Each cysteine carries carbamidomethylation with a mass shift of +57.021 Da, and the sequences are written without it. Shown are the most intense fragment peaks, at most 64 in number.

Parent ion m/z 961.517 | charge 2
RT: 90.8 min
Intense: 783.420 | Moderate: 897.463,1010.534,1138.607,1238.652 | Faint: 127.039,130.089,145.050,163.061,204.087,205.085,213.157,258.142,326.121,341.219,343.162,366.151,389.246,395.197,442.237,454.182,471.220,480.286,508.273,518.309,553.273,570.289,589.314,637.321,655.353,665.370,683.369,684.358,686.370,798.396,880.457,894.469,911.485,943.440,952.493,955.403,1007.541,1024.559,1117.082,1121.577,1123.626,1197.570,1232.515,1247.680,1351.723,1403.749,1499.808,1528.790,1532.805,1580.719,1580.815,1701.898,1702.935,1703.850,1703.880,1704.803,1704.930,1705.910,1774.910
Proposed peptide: VLQNDIDLLNPPAELEK via the M+1 peak
Conf.: 0.90
Mods: none; Chemical formula: C85H141N21O29; Calculated monoisotopic mass: 1920.0204 Da; Matched intensity: 72%; Precursor neutral mass: 1921.019 Da (M+1 peak)
Fragment ions: y3 (389.25) | y5 (589.31) | y6 (686.37) | y7 (783.42) | y8 (897.46) | y9 (1010.53) | y10 (1123.63) | y11 (1238.65) | y12 (1351.72) | y14 (1580.82) | b2 (213.16) | b3 (341.22) | b5 (570.29) | b6 (683.37) | b7 (798.40) | b8 (911.49) | b9 (1024.56) | b10 (1138.61) | b13 (1403.75) | b14 (1532.81) | b16 (1774.91) | y2-H2O (258.14) | y8-NH3 (880.46) | b5-NH3 (553.27) | b6-H2O (665.37) | b8-NH3 (894.47) | b9-NH3 (1007.54) | b10-NH3 (1121.58) | prec-NH3^2+ (952.49) | int(NDI) (343.16) | int(LQND) (471.22) | int(PPAEL) (508.27) | int(PPAELE) (637.32)

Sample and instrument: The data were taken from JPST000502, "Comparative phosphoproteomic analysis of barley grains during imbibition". Recorded for this sample: organism: Hordeum vulgare; strain: Golden Promise; material: embryo; extract: phosphopeptide enrichment (HAMMOC, titania). The peptides result from digestion with trypsin. The data come from TripleTOF 5600.